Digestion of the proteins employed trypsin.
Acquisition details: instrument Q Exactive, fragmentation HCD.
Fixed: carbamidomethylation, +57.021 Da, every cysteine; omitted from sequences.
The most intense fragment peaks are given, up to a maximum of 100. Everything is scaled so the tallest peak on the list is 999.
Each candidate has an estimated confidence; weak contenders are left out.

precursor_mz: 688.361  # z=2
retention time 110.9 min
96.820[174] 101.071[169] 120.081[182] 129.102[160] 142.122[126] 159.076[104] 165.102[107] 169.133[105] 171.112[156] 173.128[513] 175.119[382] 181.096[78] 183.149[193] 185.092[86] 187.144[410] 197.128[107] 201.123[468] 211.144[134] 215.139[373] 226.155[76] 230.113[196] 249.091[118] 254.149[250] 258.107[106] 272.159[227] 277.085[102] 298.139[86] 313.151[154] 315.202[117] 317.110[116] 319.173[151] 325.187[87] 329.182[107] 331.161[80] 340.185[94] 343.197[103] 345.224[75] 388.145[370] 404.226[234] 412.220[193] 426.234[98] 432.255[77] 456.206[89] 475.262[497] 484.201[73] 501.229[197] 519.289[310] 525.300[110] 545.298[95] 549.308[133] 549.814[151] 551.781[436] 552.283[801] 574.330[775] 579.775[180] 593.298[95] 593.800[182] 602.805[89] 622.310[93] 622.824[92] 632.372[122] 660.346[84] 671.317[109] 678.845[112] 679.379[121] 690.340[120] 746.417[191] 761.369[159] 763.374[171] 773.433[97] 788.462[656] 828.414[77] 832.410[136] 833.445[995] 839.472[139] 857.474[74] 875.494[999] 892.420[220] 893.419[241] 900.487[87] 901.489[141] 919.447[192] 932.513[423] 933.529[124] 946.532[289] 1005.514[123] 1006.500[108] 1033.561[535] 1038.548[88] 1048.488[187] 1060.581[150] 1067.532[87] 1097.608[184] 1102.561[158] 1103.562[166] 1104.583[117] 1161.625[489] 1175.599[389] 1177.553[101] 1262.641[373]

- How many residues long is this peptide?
  Length: 14 residues.

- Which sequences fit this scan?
  ISS[+27.9949]NASTIVASAAR
Confidence: 90%

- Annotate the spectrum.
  [(175.119, "y1"), (404.226, "y4"), (475.262, "y5"), (574.330, "y6"), (788.462, "y8"), (875.494, "y9"), (946.532, "y10"), (1060.581, "y11"), (1175.599, "y12"), (1262.641, "y13"), (201.123, "b2"), (501.229, "b5"), (298.139, "b3-18"), (484.201, "b5-17"), (173.128, "a2"), (230.113, "int. ASA"), (317.110, "int. SS[+27.9949]N"), (329.182, "int. VASA"), (388.145, "int. SS[+27.9949]NA")]